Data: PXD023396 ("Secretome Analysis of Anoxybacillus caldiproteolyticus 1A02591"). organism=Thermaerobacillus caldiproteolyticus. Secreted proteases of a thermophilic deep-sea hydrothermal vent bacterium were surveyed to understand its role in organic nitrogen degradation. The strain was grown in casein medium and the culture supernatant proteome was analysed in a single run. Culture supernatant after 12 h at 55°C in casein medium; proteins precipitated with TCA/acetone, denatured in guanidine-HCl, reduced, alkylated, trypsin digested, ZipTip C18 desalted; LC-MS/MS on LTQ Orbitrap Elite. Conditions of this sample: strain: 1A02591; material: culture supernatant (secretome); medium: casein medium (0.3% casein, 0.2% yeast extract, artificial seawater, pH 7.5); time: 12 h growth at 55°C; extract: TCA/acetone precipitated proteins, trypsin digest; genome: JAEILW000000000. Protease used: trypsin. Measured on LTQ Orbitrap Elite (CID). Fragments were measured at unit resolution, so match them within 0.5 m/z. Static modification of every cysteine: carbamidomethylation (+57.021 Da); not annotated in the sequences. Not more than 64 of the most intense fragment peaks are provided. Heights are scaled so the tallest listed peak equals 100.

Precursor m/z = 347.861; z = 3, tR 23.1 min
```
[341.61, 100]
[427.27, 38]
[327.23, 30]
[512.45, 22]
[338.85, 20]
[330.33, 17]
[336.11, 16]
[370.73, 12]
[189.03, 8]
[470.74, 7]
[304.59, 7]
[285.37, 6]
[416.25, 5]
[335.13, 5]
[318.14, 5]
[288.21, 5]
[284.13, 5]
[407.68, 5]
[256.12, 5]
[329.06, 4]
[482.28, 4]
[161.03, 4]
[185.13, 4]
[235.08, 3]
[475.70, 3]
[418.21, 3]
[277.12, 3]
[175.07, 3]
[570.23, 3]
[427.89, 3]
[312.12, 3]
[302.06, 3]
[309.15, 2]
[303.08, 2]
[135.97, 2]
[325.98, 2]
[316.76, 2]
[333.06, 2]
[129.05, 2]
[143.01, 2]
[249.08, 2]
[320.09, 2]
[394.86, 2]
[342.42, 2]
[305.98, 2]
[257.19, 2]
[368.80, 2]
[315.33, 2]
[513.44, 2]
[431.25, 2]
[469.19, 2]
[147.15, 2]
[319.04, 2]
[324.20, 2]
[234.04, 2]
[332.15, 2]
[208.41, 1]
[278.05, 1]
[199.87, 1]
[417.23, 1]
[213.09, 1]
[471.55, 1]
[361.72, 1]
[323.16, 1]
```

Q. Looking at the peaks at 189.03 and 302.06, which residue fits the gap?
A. The gap equals 113.03 and corresponds to leucine or isoleucine (L/I), which has a residue mass of 113.08.

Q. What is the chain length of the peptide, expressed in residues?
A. Peptide length = 11 residues.

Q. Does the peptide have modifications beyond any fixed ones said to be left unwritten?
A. No reportable modification.

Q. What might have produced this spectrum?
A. TSIAVTGAHGK - 99%

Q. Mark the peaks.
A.
ion	m/z
b2	189.03
b3	302.06
y8²⁺	370.73
y9²⁺	427.27
y6	570.23

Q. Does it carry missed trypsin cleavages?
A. The peptide contains none.

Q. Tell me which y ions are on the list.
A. y6, y8 and y9.